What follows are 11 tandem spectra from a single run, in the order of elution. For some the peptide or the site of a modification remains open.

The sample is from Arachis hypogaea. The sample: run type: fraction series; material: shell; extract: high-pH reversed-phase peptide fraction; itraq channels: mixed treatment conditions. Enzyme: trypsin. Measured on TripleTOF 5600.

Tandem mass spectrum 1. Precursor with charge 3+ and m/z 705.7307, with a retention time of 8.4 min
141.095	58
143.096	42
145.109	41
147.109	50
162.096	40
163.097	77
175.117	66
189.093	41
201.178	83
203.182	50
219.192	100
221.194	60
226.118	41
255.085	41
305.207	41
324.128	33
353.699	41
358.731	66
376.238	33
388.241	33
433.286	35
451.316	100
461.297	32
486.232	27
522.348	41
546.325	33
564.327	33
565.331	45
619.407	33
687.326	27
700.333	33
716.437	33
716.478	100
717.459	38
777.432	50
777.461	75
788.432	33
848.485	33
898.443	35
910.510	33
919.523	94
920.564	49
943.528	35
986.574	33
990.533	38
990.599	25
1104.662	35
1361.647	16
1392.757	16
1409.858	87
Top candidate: (itraq8)-ATSAAAAAAPSPQPPAK(itraq8)
Match confidence: 0.99
PTMs: an iTRAQ 8-plex tag on the N-terminus and an iTRAQ 8-plex tag on K17
Theoretical neutral mass: 2114.1945 Da
Error: -11.5 ppm
Peptide ends: one end was not made by the enzyme
Order not fixed by the main ion series: A1-S3, P10-Q13
Annotated peaks:
451.316  y1
522.348  y2
619.407  y3
358.731  y4++
564.327  b3
777.432  b6
848.485  b7
919.523  b8
990.533  b9
1392.757  y12-NH3
546.325  b3-H2O

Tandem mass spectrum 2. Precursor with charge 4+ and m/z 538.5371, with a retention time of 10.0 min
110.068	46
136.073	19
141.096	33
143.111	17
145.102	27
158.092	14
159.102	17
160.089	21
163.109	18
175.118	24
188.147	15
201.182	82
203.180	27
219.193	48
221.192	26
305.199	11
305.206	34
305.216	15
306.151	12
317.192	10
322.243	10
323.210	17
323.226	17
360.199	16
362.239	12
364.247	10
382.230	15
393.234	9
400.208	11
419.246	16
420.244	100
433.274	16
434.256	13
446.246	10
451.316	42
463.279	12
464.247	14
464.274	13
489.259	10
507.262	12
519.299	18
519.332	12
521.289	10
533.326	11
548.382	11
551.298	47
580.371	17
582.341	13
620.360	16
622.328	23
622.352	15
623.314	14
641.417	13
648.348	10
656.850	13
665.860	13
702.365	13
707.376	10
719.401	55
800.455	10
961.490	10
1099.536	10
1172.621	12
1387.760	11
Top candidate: (itraq8)-DVESSRPPGTTPASFAAR isolated at M+1
Match confidence: 0.99
PTMs: an iTRAQ 8-plex tag on the N-terminus
Theoretical neutral mass: 2149.1070 Da
Order not fixed by the main ion series: S4-P8, G9-T10, S14-F15
Annotated peaks:
175.118  y1
317.192  y3
159.102  y3++
551.298  y5
622.328  y6
360.199  y7++
420.244  b1
519.299  b2
648.348  b3
1172.621  b8
665.860  b10++
158.092  y1-NH3
702.365  y7-NH3
961.490  b6-NH3
656.850  b10-H2O++
707.376  b11-H2O++
620.360  a3

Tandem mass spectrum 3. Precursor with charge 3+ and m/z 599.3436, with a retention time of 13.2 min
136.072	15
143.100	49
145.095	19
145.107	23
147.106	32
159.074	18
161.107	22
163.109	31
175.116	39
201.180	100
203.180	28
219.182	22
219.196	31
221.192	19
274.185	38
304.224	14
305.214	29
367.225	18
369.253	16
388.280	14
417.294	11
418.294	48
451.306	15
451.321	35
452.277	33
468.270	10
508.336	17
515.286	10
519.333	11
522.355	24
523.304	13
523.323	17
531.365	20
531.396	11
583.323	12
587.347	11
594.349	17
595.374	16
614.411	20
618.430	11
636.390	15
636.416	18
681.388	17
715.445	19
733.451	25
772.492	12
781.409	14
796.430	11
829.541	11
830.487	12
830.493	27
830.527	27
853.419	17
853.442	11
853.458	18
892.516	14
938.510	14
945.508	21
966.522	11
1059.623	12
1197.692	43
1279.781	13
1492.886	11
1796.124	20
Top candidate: (itraq8)-FAASN(deam)GLPPNAK(itraq8)
Match confidence: 0.98
PTMs: an iTRAQ 8-plex tag on the N-terminus, deamidation on N5 and an iTRAQ 8-plex tag on K12
Theoretical neutral mass: 1795.0090 Da
Error: +0.0 ppm
Source protein: Uncharacterized protein (Ahy_B05g073762, A0A444YWX2)
Protein positions: 48-59
Order not fixed by the main ion series: none
Annotated peaks:
451.321  y1
522.355  y2
636.390  y3
733.451  y4
367.225  y4++
830.493  y5
452.277  b1
523.323  b2
594.349  b3
681.388  b4
796.430  b5
853.442  b6
966.522  b7
305.214  cleaved tag

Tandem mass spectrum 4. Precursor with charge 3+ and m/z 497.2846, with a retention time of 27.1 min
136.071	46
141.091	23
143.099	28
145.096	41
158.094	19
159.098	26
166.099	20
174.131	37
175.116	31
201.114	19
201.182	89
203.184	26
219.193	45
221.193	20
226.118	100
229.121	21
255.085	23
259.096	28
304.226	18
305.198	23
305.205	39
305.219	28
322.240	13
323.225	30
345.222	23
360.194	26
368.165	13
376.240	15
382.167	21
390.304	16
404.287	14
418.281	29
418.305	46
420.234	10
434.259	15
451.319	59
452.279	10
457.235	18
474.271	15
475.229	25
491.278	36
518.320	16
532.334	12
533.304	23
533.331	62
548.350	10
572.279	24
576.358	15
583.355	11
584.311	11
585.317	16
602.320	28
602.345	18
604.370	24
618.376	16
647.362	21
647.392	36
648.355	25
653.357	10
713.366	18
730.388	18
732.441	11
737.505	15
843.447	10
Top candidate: (itraq8)-LNN(deam)LQQELGR
Match confidence: 0.70
Could also be: (itraq8)-LNNLQQELGR isolated at M+1 - 0.15
Either deamidation, or the instrument picked a heavier isotope.
Source protein: NADH:flavin oxidoreductase/NADH oxidase N-terminal domain-containing protein (Ahy_Scaffold9g108598, A0A444WMX5)
Protein positions: 308-317
Annotated peaks (top candidate):
175.116  y1
345.222  y3
474.271  y4
602.320  y5
730.388  y6
843.447  y7
418.305  b1
532.334  b2
647.362  b3
158.094  y1-NH3
457.235  y4-NH3
229.121  y4-NH3++
584.311  y5-H2O
713.366  y6-NH3
390.304  a1
491.278  precursor-H2O+++

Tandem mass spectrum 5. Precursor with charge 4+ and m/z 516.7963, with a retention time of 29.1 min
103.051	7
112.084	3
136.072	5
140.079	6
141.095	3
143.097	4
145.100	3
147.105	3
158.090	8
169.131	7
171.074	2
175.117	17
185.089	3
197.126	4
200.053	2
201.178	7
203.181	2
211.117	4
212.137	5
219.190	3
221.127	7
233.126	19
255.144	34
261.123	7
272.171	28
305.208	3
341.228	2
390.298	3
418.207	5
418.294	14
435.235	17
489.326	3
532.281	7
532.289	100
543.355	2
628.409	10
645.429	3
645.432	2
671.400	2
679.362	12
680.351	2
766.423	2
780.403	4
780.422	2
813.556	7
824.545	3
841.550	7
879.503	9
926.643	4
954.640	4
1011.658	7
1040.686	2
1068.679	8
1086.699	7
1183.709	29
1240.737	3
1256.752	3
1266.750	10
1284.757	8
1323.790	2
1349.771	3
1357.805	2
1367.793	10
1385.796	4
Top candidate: (itraq8)-LARPVLGGN(deam)TTFPYPR
Match confidence: 0.90
Could also be: (itraq8)-LARPVLGGNTTFPYPR isolated at M+1 - 0.10
Either deamidation, or the instrument picked a heavier isotope.
PTMs: an iTRAQ 8-plex tag on the N-terminus and deamidation on N9
Theoretical neutral mass: 2063.1471 Da
Error: +4.4 ppm
Order not fixed by the main ion series: P4-V5
Annotated peaks (top candidate):
175.117  y1
272.171  y2
435.235  y3
532.289  y4
679.362  y5
780.403  y6
418.294  b1
489.326  b2
645.432  b3
841.550  b5
954.640  b6
1011.658  b7
1068.679  b8
1183.709  b9
1284.757  b10
1385.796  b11
158.090  y1-NH3
255.144  y2-NH3
418.207  y3-NH3
628.409  b3-NH3
1266.750  b10-H2O
1367.793  b11-H2O
390.298  a1
813.556  a5
926.643  a6
1040.686  a8
1256.752  a10
1357.805  a11
233.126  int(PY-CO)
261.123  int(PY)

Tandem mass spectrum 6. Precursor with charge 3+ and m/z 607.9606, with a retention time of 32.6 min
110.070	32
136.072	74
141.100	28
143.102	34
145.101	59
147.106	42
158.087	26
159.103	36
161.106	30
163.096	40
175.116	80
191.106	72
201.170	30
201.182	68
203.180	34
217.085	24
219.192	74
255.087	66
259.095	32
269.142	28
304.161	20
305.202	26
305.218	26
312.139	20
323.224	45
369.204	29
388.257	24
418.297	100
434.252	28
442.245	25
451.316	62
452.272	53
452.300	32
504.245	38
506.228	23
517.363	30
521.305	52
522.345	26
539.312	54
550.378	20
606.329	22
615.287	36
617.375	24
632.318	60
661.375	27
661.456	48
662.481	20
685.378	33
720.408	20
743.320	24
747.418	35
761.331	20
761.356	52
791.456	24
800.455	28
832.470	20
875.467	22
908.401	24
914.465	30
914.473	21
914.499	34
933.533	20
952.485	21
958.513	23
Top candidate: (itraq8)-FSFNNFEQEAER
Match confidence: 0.75
Annotated peaks:
175.116  y1
304.161  y2
504.245  y4
761.331  y6
908.401  y7
539.312  b2
914.465  b5
743.320  y6-H2O
521.305  b2-H2O

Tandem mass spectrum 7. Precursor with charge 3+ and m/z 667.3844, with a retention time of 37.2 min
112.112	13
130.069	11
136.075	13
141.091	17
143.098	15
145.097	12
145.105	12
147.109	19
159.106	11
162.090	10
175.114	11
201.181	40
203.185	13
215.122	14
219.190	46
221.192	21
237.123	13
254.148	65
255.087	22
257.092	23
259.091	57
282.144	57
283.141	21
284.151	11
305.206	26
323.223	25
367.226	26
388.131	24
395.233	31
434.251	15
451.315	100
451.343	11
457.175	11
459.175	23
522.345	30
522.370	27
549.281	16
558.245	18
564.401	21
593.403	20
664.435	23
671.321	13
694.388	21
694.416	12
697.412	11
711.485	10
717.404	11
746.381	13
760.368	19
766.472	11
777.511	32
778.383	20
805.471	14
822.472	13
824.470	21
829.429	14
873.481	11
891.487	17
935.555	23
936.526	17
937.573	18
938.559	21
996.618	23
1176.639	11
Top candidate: (itraq8)-EN(deam)GATIIN(deam)GLFLK(itraq8)
Match confidence: 0.80
Could also be: (itraq8)-ELFQLIC(cam)DLIK(itraq8) - 0.05
The evidence is split between these peptides.
Annotated peaks (top candidate):
451.315  y1
564.401  y2
996.618  y6
434.251  b1
549.281  b2
778.383  b5
891.487  b6
760.368  b5-H2O

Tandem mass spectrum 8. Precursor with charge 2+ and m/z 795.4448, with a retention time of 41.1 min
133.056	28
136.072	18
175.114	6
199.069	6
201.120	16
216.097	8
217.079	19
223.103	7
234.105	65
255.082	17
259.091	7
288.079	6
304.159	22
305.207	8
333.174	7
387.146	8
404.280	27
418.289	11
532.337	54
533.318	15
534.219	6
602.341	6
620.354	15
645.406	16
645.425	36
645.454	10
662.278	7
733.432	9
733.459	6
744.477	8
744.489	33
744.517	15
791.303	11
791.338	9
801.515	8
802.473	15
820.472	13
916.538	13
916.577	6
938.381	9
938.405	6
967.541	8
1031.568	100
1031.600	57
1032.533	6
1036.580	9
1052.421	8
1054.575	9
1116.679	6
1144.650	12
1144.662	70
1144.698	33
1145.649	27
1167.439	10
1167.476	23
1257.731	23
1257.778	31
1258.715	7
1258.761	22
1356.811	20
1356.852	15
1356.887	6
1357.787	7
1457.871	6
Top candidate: (itraq8)-VQIVGDDLLVTN
Match confidence: 0.99
PTMs: an iTRAQ 8-plex tag on the N-terminus
Theoretical neutral mass: 1588.8979 Da
Error: -14.4 ppm
Peptide ends: one end was not made by the enzyme
Order not fixed by the main ion series: none
Annotated peaks:
234.105  y2
333.174  y3
404.280  b1
532.337  b2
645.425  b3
744.489  b4
801.515  b5
916.538  b6
1031.568  b7
1144.650  b8
1257.731  b9
1356.811  b10
1457.871  b11
216.097  y2-H2O
217.079  y2-NH3
288.079  int(GDD)

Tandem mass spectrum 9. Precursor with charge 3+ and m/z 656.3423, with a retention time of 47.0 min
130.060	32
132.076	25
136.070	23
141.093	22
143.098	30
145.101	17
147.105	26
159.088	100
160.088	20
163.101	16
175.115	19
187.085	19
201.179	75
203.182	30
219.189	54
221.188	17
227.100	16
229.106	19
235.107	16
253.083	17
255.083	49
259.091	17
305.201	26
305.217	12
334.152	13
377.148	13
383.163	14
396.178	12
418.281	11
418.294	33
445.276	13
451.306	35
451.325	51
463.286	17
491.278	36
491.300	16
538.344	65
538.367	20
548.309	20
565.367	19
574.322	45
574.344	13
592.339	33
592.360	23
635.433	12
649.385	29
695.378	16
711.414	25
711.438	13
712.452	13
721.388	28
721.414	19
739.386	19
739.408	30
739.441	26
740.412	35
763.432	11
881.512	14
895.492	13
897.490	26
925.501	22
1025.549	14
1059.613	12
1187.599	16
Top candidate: (itraq8)-WTFWFDNQSK(itraq8)
Match confidence: 0.99
PTMs: an iTRAQ 8-plex tag on the N-terminus and an iTRAQ 8-plex tag on K10
Theoretical neutral mass: 1966.0199 Da
Error: -7.5 ppm
Source protein: Eukaryotic translation initiation factor isoform 4E (eIF(iso)4E, A0A445AGS0)
Protein positions: 35-44
Order not fixed by the main ion series: T2-W4, N7-S9
Annotated peaks:
451.325  y1
895.492  y5
491.300  b1
925.501  b4
1187.599  b6
649.385  y3-NH3
763.432  y4-NH3
721.414  b3-H2O
377.148  int(FDN)
305.217  cleaved tag

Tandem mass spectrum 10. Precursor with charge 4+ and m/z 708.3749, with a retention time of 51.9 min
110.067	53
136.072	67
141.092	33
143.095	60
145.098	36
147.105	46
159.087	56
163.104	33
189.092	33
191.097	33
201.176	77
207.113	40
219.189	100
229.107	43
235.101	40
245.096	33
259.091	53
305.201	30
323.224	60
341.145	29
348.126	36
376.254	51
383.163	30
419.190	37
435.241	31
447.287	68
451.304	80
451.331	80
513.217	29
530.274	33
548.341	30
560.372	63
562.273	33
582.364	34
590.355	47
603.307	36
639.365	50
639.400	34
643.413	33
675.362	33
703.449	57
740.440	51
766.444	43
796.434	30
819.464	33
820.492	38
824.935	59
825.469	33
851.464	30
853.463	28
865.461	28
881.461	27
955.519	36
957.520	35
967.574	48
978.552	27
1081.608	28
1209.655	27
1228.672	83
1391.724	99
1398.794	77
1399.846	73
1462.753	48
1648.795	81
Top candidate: (itraq8)-WVLHSTAEYAEGIISQTGMK(itraq8) isolated at M+1
Match confidence: 0.99
PTMs: an iTRAQ 8-plex tag on the N-terminus and an iTRAQ 8-plex tag on K20
Theoretical neutral mass: 2828.4992 Da
Source protein: Amine oxidase domain-containing protein (Ahy_A07g036898, A0A445CHA8)
Protein positions: 312-331
Order not fixed by the main ion series: W1-V2, H4-E8, E11-G12, S15-Q16, T17-G18, M19-K20
Annotated peaks:
582.364  y2
740.440  y4
955.519  y6
590.355  b2
703.449  b3
1228.672  b8
1391.724  b9
1462.753  b10
1648.795  b12
881.461  b13++
851.464  y5-NH3
675.362  y10-H2O++
1081.608  b7-H2O

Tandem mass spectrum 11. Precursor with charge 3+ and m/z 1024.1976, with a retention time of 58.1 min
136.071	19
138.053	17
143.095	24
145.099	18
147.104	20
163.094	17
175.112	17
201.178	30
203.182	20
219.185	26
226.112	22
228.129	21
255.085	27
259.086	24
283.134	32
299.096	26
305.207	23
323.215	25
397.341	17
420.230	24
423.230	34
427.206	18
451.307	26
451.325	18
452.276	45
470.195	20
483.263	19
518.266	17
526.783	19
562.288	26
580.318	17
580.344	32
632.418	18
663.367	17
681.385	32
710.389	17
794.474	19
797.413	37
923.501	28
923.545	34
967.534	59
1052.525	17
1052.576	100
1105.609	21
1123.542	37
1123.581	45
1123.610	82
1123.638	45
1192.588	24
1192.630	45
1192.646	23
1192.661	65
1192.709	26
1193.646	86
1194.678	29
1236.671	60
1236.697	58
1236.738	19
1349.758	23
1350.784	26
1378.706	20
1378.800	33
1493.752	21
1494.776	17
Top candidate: (itraq8)-FQTLEEAIILN(deam)N(deam)SVPQGLSSSIFTR
Match confidence: 0.60
Could also be: (itraq8)-FQTLEEAIILNN(deam)SVPQGLSSSIFTR isolated at M+1 - 0.35
Either deamidation, or the instrument picked a heavier isotope.
Annotated peaks (top candidate):
423.230  y3
710.389  y6
797.413  y7
967.534  y9
1192.630  y11
1378.706  y13
1493.752  y14
452.276  b1
580.344  b2
681.385  b3
794.474  b4
923.501  b5
1052.576  b6
1123.581  b7
1236.671  b8
1349.758  b9
663.367  b3-H2O